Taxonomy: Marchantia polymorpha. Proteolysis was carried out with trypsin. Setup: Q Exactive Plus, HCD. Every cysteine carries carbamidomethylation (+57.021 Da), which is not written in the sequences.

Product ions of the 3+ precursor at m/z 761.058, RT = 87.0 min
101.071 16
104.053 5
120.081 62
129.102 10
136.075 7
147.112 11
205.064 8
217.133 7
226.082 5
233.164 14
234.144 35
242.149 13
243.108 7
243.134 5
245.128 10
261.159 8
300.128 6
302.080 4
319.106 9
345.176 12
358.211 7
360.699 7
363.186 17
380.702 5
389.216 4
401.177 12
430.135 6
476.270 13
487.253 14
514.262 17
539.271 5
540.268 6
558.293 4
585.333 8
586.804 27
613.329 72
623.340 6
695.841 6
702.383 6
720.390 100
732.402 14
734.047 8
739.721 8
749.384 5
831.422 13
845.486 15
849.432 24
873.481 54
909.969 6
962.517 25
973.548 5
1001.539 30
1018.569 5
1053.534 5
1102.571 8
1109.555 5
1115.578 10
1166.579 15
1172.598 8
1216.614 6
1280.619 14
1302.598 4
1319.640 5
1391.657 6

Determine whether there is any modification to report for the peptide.
Affirmative: oxidation on M11.

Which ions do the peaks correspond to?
[(720.39, "y6"), (613.33, "b5"), (120.08, "immonium F"), (873.48, "b7"), (234.14, "y2"), (1001.54, "b8"), (586.80, "b10^2"), (962.52, "y8"), (849.43, "y7"), (514.26, "b4"), (363.19, "y3"), (101.07, "immonium Q"), (845.49, "a7"), (1166.58, "y10"), (487.25, "int. LEPF"), (233.16, "int. FI-28"), (1280.62, "y11"), (476.27, "y4"), (831.42, "y7-18"), (242.15, "int. IQ"), (401.18, "b3"), (345.18, "y3-18"), (147.11, "y1"), (129.10, "y1-18"), (1115.58, "b9"), (245.13, "int. PF"), (319.11, "int. NGM(ox)"), (1172.60, "b10"), (585.33, "a5"), (261.16, "int. FI"), (739.72, "precursor-64^3"), (1102.57, "y10-64"), (205.06, "int. GM(ox)"), (358.21, "int. PFL"), (243.11, "int. QN"), (217.13, "int. PF-28"), (360.70, "y6^2"), (1216.61, "y11-64"), (300.13, "int. QNG"), (623.34, "y5"), (695.84, "y12-18^2"), (1391.66, "y12-17"), (702.38, "y6-18"), (1109.56, "y9"), (973.55, "a8"), (380.70, "b6^2"), (243.13, "int. LE"), (1319.64, "b11"), (104.05, "immonium M"), (389.22, "int. FIQ"), (558.29, "b9^2")]

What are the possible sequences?
REDLVFIQNGM(ox)LEPFLESK (0.99)

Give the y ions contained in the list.
y1, y2, y3, y4, y5, y6, y7, y8, y9, y10 and y11.